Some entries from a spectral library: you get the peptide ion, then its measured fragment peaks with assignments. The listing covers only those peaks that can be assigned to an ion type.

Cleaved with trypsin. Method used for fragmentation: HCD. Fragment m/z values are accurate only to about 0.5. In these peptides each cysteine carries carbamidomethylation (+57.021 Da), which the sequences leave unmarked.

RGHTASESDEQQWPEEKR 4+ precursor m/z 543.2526
129.15: I = 48 <a1>
159.12: I = 57 <Imm-W>
186.16: I = 73 <a2>
226.78: I = 18 <b4 2+>
329.73: I = 42 <y5 2+>
351.23: I = 18 <b3>
471.38: I = 51 <b9 2+>
521.13: I = 31 <y12 3+>
539.07: I = 67 <parent-H2O 4+>
599.82: I = 52 <b11 2+>
658.27: I = 100 <y5>
659.22: I = 38 <y5 isotope>
663.91: I = 66 <b12 2+>
716.81: I = 18 <y11 2+>
824.50: I = 45 <y13 2+>
844.34: I = 22 <y6>
Reliability: 99%

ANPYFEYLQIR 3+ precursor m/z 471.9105
136.06: I = 56 <Imm-Y>
175.15: I = 17 <y1>
186.13: I = 37 <b2>
283.08: I = 13 <b3>
288.16: I = 38 <y2>
416.27: I = 100 <y3>
417.24: I = 17 <y3 isotope>
429.13: I = 9 <b4-NH3>
529.35: I = 57 <y4>
530.27: I = 17 <y4 isotope>
614.85: I = 31 <y9 2+>
692.34: I = 54 <y5>
693.30: I = 16 <y5 isotope>
821.42: I = 22 <y6>
968.45: I = 24 <y7>
969.43: I = 9 <y7 isotope>
Reliability: 99%